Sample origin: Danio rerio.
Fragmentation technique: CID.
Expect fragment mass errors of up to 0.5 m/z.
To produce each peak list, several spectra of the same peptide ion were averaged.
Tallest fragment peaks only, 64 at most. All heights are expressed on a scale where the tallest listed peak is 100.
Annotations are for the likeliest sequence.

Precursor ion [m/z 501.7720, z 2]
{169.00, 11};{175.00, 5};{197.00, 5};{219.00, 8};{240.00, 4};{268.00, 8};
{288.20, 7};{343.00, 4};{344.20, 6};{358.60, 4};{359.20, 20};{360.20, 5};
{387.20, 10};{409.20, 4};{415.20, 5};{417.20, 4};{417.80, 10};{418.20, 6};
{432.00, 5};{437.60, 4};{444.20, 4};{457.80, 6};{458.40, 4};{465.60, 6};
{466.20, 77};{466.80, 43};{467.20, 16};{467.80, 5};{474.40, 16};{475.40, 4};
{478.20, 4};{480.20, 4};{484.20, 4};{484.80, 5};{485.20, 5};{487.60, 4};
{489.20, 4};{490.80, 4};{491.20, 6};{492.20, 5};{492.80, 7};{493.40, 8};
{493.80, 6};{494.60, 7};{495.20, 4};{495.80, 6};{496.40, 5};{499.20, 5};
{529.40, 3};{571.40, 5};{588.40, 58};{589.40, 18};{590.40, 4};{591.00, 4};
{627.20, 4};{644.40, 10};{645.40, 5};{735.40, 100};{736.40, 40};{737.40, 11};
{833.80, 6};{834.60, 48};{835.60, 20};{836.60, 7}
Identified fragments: 175.00 -> y1, 288.20 -> y2, 359.20 -> y3, 474.40 -> y4, 588.40 -> y5, 735.40 -> y6, 834.60 -> y7, 417.80 -> y7(2+), 466.20 -> y8(2+), 169.00 -> b2, 268.00 -> b3, 415.20 -> b4, 529.40 -> b5, 644.40 -> b6, 571.40 -> y5-17, 627.20 -> b6-17, 387.20 -> a4, 360.20 -> y3 isotope, 475.40 -> y4 isotope, 589.40 -> y5 isotope, 645.40 -> b6 isotope, 736.40 -> y6 isotope, 835.60 -> y7 isotope
First choice: APVFNDALR
Chance of being right: 0.99
Explained intensity: 65%
Backbone bonds with an ion: 8 of 8
Residues whose order the peaks leave open: none